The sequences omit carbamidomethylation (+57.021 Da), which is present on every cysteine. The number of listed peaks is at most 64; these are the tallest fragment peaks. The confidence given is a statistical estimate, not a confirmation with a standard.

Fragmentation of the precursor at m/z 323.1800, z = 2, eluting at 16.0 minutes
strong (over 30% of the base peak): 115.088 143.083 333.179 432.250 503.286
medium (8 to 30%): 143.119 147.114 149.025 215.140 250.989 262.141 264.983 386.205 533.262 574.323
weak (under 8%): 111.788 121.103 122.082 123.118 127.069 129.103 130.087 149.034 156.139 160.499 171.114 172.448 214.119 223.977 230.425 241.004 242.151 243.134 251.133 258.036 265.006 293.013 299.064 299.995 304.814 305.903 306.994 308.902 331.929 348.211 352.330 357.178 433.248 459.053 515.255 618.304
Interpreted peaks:
- a(2), 115.088
- y(1)-H2O, 129.103
- y(1)-NH3, 130.087
- b(2), 143.083
- int. AV-CO, 143.119
- y(1), 147.114
- int. AV, 171.114
- b(3), 214.119
- int. AAV, 242.151
- y(2), 262.141
- y(3), 333.179
- int. AVAD, 357.178
- y(4), 432.250
- y(5), 503.286
- y(6), 574.323
Top hit: AAAVADK
Certainty: high
Competing matches: none found
Modified residues: none | Chemical formula: C27H48N8O10 | Matched intensity: 64% | Cleavages seen: 6 of 6 | Precursor neutral mass: 644.345 Da

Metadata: The sample under study is from Homo sapiens. Protein cleavage by trypsin. MS/MS fragmentation: HCD.